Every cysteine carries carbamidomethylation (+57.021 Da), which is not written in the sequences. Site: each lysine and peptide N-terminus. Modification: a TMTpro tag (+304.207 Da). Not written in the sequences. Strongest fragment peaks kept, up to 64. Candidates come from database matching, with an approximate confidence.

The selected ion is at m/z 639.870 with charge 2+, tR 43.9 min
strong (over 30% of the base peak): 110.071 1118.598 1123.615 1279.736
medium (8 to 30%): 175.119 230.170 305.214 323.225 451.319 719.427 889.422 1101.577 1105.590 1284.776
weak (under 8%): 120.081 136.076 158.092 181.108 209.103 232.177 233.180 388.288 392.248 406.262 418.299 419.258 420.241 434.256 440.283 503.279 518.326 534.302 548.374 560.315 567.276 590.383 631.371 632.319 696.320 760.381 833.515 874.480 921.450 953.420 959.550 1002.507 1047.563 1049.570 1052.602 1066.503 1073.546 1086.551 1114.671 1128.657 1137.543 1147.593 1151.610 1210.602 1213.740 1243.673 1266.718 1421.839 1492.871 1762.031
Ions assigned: 175.119 (y(1)), 560.315 (y(5)), 406.262 (b(1)), 590.383 (b(3)), 719.427 (b(4)), 158.092 (y(1)-NH3), 305.214 (tag ion)
Suggested sequence: TLAEINASR (prob. 0.90)
Share of listed intensity explained: 9%
Backbone bonds with an ion: 4 of 8
Protein's organism: Rattus norvegicus

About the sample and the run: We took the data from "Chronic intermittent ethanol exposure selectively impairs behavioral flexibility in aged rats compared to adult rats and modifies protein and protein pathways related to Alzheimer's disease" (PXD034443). Species of origin: Rattus norvegicus. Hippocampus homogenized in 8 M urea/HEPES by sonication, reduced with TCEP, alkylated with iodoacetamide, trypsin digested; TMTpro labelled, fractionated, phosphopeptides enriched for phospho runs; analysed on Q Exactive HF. Conditions of this sample: material: hippocampus; time: young adult (8 weeks old at start); tmt mix: ethanol gavage and water gavage rats; fraction: 24. For digestion, trypsin was used. MS/MS acquired on Q Exactive HF.